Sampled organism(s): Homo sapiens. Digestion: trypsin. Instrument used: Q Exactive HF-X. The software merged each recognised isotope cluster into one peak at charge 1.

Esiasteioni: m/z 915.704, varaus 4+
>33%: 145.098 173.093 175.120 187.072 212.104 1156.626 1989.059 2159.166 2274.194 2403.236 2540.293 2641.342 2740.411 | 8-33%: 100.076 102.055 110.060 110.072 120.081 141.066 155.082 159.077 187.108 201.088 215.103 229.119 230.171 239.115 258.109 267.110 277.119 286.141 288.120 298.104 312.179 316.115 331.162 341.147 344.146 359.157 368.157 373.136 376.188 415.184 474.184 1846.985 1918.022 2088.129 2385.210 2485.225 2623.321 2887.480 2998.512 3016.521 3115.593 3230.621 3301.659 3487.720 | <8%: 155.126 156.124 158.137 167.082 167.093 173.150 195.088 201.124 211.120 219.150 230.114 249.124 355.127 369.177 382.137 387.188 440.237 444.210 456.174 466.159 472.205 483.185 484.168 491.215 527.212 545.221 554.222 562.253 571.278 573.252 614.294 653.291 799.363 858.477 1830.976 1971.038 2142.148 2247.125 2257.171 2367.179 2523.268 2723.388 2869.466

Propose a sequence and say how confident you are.
ATGEADVEFVTHEDAVAAMSK[TMT6plex]DK[TMT6plex]NNMQHR 0.99

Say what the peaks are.
102.055 [imm E], 110.072 [imm H], 120.081 [imm F], 141.066 [internal-TG-H2O], 145.098 [a2], 155.082 [b2-H2O], 159.077 [internal-TG], 173.093 [b2], 175.120 [y1], 187.072 [internal-GE], 187.108 [internal-DV-CO], 201.088 [internal-EA], 201.124 [internal-VT], 211.120 [internal-TH-CO], 212.104 [b3-H2O], 215.103 [internal-DV], 229.119 [internal-VE], 230.114 [b3], 230.171 [whole tag], 239.115 [internal-TH], 249.124 [internal-EF-CO], 258.109 [internal-GEA], 267.110 [internal-HE], 277.119 [internal-EF], 286.141 [y4++], 288.120 [internal-TGE], 298.104 [internal-EAD-H2O], 312.179 [y2], 316.115 [internal-EAD], 331.162 [a4], 341.147 [b4-H2O], 344.146 [internal-DVE], 359.157 [b4], 368.157 [internal-THE], 373.136 [internal-GEAD], 376.188 [internal-VEF], 382.137 [internal-HED], 415.184 [internal-EADV], 440.237 [y3], 483.185 [internal-THED], 491.215 [internal-DVEF], 527.212 [b6-H2O], 545.221 [b6], 571.278 [y4], 799.363 [y6], 858.477 [y10++], 1156.626 [y7], 1846.985 [y11], 1918.022 [y12], 1971.038 [y13-H2O], 1989.059 [y13], 2088.129 [y14], 2142.148 [y15-NH3], 2159.166 [y15], 2257.171 [y16-NH3], 2274.194 [y16], 2385.210 [y17-H2O], 2403.236 [y17], 2523.268 [y18-NH3], 2540.293 [y18], 2623.321 [y19-H2O], 2641.342 [y19], 2723.388 [y20-NH3], 2740.411 [y20], 2869.466 [y21-H2O], 2887.480 [y21], 2998.512 [y22-H2O], 3016.521 [y22], 3115.593 [y23], 3230.621 [y24], 3301.659 [y25], 3487.720 [y27]